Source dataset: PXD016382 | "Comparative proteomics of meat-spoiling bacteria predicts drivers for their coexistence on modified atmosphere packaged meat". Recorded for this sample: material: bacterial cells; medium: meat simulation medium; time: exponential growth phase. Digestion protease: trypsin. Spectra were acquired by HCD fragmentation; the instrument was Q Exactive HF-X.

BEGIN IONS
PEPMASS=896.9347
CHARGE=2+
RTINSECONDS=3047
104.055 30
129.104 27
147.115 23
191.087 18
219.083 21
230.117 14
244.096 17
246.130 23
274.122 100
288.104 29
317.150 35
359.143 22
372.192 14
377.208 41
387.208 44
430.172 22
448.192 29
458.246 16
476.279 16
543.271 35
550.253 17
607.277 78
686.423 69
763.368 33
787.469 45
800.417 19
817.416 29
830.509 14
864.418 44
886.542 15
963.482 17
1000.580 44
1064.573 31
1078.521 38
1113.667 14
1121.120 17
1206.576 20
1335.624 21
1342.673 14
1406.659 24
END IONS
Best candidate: SWLAEQDVTGVGPM[Oxidation]MR
Assignment confidence: weak, 50%
Alternatives: SWLAEQDVTGVGPMM[Oxidation]R [weak, 50%]
Fragment ions (best match): 104.055 Imm-M, 244.096 internal QD, 246.130 a2, 274.122 b2, 387.208 b3, 458.246 b4, 550.253 y4, 607.277 y5, 763.368 y7, 800.417 y8-CH4SO, 864.418 y8, 963.482 y9, 1078.521 y10, 1206.576 y11, 1335.624 y12, 1406.659 y13
Likely also present: MSSAAINEADLKDQTINVTPLVTEK (3+), giving 147.115 y1, 219.083 b2, 377.208 y3, 448.192 b5, 476.279 y4, 787.469 y7, 1000.580 y9, 1113.667 y10